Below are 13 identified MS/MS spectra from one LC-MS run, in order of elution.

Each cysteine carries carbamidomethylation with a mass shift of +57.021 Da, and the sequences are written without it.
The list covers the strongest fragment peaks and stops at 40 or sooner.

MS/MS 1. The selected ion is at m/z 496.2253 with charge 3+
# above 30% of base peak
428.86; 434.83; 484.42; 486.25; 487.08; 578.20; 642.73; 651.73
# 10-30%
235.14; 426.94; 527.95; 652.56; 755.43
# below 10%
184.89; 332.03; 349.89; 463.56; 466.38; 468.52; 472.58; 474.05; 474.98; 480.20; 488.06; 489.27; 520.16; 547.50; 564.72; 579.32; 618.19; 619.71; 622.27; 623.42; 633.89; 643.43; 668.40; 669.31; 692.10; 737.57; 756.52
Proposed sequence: AIM(ox)TSPDHPSGSDR (probable, 90%)
Elemental formula: C59H95N19O24S
Taxon: Akkermansia muciniphila
Order not shown by the fragments: P6-D7, P9-R14
Ions assigned:
184.89	b2
332.03	b3
434.83	y12^3 or b8^2
472.58	y13^3
484.42	y9^2
520.16	b5
527.95	y10^2
578.20	y11^2
618.19	y6
651.73	y12^2
755.43	y7
756.52	y7+i

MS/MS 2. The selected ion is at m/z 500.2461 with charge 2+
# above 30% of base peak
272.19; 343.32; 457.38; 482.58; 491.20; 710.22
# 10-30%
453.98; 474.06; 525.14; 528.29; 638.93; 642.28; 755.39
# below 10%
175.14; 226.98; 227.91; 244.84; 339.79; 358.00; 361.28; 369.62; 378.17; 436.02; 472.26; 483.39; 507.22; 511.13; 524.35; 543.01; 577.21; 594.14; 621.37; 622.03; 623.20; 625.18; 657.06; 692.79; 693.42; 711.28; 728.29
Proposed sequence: EDLNANAPR (secure, 99%)
Elemental formula: C40H66N14O16
Taxon: Akkermansia muciniphila
Order not shown by the fragments: E1-D2
Ions assigned:
175.14	y1
226.98	b2-18
272.19	y2
343.32	y3
358.00	b3
378.17	y7^2
453.98	b4-18
457.38	y4
472.26	b4
491.20	prec-18^2
525.14	b5-18
528.29	y5
642.28	y6
710.22	b7-18
728.29	b7
755.39	y7

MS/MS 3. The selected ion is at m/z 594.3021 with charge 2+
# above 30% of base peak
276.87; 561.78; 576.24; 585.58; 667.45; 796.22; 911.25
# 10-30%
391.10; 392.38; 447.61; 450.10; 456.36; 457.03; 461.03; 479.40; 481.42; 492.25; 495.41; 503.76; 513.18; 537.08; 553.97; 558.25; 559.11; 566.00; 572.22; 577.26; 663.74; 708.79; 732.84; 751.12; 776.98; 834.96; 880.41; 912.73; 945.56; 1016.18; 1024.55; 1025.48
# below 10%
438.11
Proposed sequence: YLDEATGKYK (secure, 99%)
Elemental formula: C54H82N12O18
Taxon: Akkermansia muciniphila
Order not shown by the fragments: A5-G7, K8-K10
Ions assigned:
276.87	b2
438.11	y3
456.36	y8^2
667.45	y6
796.22	y7
911.25	y8
1024.55	y9

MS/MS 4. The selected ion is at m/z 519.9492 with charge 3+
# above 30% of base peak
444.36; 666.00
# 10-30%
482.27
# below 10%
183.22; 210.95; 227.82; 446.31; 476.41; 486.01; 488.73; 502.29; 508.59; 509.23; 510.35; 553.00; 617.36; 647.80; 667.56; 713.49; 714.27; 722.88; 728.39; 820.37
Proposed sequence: LNPEKRPGCFLAR (secure, 99%)
Elemental formula: C68H112N22O18S
Taxon: Akkermansia muciniphila
Order not shown by the fragments: K5-R6, P7-G8, C9-R13
Ions assigned:
210.95	b2-17
444.36	y11^3
482.27	y12^3
553.00	y9^2
617.36	y10^2
666.00	y5
820.37	y7

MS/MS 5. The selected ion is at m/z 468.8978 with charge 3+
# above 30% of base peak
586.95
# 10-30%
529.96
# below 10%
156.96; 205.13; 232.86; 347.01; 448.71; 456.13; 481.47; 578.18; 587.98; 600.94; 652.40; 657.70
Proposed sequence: TMNPCFVTHVAK (probable, 90%)
Elemental formula: C61H97N17O17S2
Taxon: Akkermansia muciniphila
Order not shown by the fragments: P4-K12
Ions assigned:
205.13	a2
232.86	b2
529.96	y9^2
586.95	y10^2
652.40	y11^2

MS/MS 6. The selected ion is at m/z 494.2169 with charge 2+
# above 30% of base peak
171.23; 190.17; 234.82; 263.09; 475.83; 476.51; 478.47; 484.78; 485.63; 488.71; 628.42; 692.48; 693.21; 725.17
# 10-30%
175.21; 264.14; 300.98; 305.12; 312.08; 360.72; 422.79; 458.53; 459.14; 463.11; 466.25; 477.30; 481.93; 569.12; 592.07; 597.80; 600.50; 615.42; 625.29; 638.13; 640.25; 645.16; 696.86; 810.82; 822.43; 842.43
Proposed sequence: DFAEFCAK (probable, 85%)
Elemental formula: C44H62N10O14S
Taxon: Akkermansia muciniphila
Order not shown by the fragments: D1-F2, A3-E4, F5-K8
Ions assigned:
234.82	a2
263.09	b2
463.11	b4
484.78	prec-18^2
592.07	b5-18
725.17	y6

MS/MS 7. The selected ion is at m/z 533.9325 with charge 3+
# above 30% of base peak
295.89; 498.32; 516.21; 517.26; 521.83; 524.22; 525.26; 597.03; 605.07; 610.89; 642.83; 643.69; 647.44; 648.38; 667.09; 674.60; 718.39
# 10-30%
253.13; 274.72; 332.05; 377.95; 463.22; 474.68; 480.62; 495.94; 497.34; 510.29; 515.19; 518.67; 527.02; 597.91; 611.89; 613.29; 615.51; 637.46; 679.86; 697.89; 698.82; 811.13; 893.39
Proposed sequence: DHSNDELAAIMAGKK (secure, 99%)
Elemental formula: C66H110N20O24S
Taxon: Akkermansia muciniphila
Order not shown by the fragments: S3-A8, I10-A12, G13-K15
Ions assigned:
253.13	b2
332.05	y3
495.94	y14^3
516.21	y10^2 or y5-18
647.44	y6
674.60	y13^2
718.39	y7

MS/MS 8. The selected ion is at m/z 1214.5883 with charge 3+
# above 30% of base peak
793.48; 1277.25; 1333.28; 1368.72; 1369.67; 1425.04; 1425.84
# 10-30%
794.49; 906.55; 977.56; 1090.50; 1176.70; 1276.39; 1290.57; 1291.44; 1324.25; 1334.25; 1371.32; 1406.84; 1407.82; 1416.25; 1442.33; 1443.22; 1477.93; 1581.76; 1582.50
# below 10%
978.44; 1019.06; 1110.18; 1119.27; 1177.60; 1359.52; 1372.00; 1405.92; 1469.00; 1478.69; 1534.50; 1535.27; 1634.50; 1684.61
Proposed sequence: TCIEALAAACGHTQSLHTNSLDEAIALPTDFSAR (probable, 90%)
Elemental formula: C153H245N45O54S2
Taxon: Akkermansia muciniphila
Order not shown by the fragments: T1-I3, E4-A5, G11-N19, S20-L21, E23-I25, P28-D30, F31-R34
Ions assigned:
793.48	y7
794.49	y7+i
906.55	y8
977.56	y9
978.44	y9+i
1019.06	b19^2
1090.50	a11 or y10
1110.18	b21-18^2
1119.27	b21^2
1176.70	b22^2
1290.57	y12
1291.44	y24^2
1324.25	b25-18^2
1333.28	b25^2
1368.72	b26^2
1371.32	y25^2
1405.92	y13
1406.84	y26^2
1416.25	b27-18^2
1425.04	b27^2
1442.33	y27^2
1477.93	y28^2
1534.50	y29^2
1581.76	b30^2
1634.50	y31^2

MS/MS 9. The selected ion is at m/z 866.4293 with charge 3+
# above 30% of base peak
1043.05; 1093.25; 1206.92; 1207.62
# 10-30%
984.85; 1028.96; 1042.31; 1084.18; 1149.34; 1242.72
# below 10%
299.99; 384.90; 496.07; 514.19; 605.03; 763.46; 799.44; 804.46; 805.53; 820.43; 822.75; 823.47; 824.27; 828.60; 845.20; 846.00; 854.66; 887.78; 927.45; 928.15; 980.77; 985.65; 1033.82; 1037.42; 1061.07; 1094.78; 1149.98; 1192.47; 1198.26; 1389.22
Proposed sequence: IADITDDTLNGM(ox)IKQEWLDSFR (secure, 99%)
Elemental formula: C113H177N29O39S
Taxon: Akkermansia muciniphila
Order not shown by the fragments: G11-E16, D19-R22
Ions assigned:
299.99	b3
514.19	b5
763.46	y12^2
820.43	y13^2
845.20	b8
846.00	b8+i
887.78	b16^2
927.45	y15^2
980.77	b17^2
984.85	y16^2
1028.96	b18-17^2 or b18-18^2
1037.42	b18^2
1042.31	y17^2
1084.18	y18-18^2
1093.25	y18^2
1149.34	y19^2
1206.92	y20^2
1242.72	y21^2

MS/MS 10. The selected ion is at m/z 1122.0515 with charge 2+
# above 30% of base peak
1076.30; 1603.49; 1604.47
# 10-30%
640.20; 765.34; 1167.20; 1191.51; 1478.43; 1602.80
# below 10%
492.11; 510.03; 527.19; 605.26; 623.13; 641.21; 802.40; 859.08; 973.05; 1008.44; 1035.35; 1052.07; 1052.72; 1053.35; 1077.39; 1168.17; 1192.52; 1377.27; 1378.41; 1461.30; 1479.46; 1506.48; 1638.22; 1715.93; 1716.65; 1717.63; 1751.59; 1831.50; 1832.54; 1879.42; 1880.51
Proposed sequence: NLALDLPEWDPTLCIQCGK (secure, 99%)
Elemental formula: C98H155N25O31S2
Taxon: Akkermansia muciniphila
Order not shown by the fragments: N1-L2, P11-L13, Q16-K19
Ions assigned:
492.11	y4
510.03	b5-17
527.19	b5
605.26	y5
623.13	b6-17
640.20	b6
641.21	b6+i
765.34	y6
802.40	y13^2
973.05	y16^2
1008.44	y17^2
1035.35	b9-17
1052.07	b9
1076.30	y9
1077.39	y9+i
1167.20	b10
1168.17	b10+i
1191.51	y10
1192.52	y10+i
1377.27	y11
1378.41	y11+i
1478.43	b13
1479.46	b13+i
1506.48	y12
1603.49	y13
1604.47	y13+i
1716.65	y14
1717.63	y14+i
1751.59	b15
1831.50	y15
1832.54	y15+i

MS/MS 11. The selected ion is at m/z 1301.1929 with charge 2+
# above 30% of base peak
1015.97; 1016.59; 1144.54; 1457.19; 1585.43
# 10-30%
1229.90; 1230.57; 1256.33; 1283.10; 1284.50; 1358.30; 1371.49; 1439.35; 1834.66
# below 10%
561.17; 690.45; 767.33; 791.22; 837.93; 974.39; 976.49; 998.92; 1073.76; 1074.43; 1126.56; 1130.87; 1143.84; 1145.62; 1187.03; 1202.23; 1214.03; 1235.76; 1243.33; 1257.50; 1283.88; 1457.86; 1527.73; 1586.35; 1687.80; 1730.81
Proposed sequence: VLDGAIVVFCGVAGVQPQTETVWR (probable, 90%)
Elemental formula: C117H185N31O34S
Taxon: Akkermansia muciniphila
Order not shown by the fragments: V1-A5, I6-V8, G11-V12, A13-G14, P17-Q18, T21-R24
Ions assigned:
561.17	y4
690.45	y5
767.33	b8
791.22	y6
1016.59	y8
1073.76	y19^2
1074.43	b10
1126.56	y9-18
1144.54	y9
1145.62	y9+i
1230.57	b12
1243.33	y10
1284.50	b13-17
1358.30	b14
1371.49	y12
1457.86	b15
1527.73	y14
1585.43	b16
1586.35	b16+i
1687.80	y15
1834.66	y16

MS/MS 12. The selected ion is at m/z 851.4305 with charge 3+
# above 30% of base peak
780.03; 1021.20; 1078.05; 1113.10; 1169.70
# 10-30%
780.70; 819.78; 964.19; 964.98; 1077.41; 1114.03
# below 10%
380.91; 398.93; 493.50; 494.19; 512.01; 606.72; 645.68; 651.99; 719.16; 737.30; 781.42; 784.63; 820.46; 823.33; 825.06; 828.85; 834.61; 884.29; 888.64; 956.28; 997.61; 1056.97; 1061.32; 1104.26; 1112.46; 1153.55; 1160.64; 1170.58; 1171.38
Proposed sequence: TILAIICEAYDEEELVDDKGKK (probable, 90%)
Elemental formula: C111H182N26O40S
Taxon: Akkermansia muciniphila
Order not shown by the fragments: T1-I2, C7-E8, Y10-K22
Ions assigned:
380.91	b4-18
398.93	b4
494.19	b5-18
512.01	b5
780.03	y20^3
784.63	y13^2
819.78	y14^2
884.29	y15^2 or y8-18
964.19	y16^2
1021.20	y17^2
1077.41	y18^2
1113.10	y19^2
1169.70	y20^2

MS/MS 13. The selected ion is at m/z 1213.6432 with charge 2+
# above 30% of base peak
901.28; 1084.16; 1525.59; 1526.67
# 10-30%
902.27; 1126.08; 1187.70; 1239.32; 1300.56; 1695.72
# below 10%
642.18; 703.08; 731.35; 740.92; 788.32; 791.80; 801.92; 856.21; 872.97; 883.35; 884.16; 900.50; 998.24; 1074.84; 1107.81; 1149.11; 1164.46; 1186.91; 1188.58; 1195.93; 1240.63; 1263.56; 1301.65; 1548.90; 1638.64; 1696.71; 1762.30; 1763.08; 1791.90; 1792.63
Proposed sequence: VCPTCLGLPGALPVLNEFAIER (probable, 90%)
Elemental formula: C108H176N28O31S2
Taxon: Akkermansia muciniphila
Order not shown by the fragments: V1-C2, P3-L6, G10-A11, P13-L15, N16-R22
Ions assigned:
703.08	a6
731.35	b6
788.32	b7
883.35	b8-18
884.16	b8-18+i
901.28	b8
902.27	b8+i
998.24	b9
1084.16	y20^2
1126.08	b11
1187.70	y10
1188.58	y10+i
1239.32	b12
1300.56	y11
1301.65	y11+i
1525.59	y14
1526.67	y14+i
1548.90	b15
1638.64	y15
1695.72	y16
1696.71	y16+i

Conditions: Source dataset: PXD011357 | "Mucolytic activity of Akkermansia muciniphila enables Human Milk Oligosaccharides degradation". Derived from Akkermansia muciniphila ATCC BAA-835. The study asks whether Akkermansia muciniphila can grow on human milk and degrade human milk oligosaccharides using its mucin-degrading enzymes. Label-free proteomics compared cells grown in basal medium with purified mucin (15 h) against cells grown with 10% human milk (48 h), with 4 biological replicates each and each gel lane cut into three slices. Experimental condition: strain: Muc T (ATCC BAA-835); material: cells; genotype: wild type; medium: basal medium with 0.5% purified mucin; time: 15 h. Peptides were generated by digestion with trypsin. These are CID spectra acquired on LTQ Orbitrap. Fragment masses are of low resolution, good to about 0.5 m/z.